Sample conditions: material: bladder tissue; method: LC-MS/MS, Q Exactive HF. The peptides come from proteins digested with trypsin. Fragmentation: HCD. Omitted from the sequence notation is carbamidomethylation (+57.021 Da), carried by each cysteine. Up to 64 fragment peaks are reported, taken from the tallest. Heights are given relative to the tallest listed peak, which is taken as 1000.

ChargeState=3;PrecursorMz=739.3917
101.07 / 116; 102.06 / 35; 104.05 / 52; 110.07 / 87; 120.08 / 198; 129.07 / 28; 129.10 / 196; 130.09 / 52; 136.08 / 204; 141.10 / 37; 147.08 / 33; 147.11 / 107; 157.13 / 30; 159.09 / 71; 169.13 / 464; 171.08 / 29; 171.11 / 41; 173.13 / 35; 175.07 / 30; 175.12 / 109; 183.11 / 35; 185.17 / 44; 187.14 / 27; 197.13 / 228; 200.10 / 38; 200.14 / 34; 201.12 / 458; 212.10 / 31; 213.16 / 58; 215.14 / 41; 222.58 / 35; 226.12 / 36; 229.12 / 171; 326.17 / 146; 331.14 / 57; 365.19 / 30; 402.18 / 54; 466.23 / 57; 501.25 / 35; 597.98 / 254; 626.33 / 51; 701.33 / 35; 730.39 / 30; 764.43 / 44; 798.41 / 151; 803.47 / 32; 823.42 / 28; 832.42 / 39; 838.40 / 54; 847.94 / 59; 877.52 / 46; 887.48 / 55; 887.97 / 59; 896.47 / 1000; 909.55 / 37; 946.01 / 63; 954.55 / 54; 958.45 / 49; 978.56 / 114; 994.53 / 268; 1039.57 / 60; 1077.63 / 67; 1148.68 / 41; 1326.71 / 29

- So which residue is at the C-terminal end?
  K, lysine.

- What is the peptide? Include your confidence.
  N[Deamidated]LPVPVYLRPLDEKDTSMK (confident)

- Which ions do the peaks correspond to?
  147.11 y1 | 365.19 y3 | 466.23 y4 | 838.40 y7 | 798.41 y13++ | 847.94 y14++ | 896.47 y15++ | 946.01 y16++ | 994.53 y17++ | 229.12 b2 | 326.17 b3 | 129.10 y1-H2O | 130.09 y1-NH3 | 887.97 y15-NH3++ | 201.12 a2 | 169.13 int(PV-CO) | 197.13 int(PV) | 102.06 imm(E) | 104.05 imm(M) | 136.08 imm(Y)
Probably co-isolated: MAQAVTLTVAQAFK (2+, m/z 739.91): 331.14 b3 | 402.18 b4 | 501.25 b5 | 764.43 y7 | 877.52 y8 | 978.56 y9 | 1077.63 y10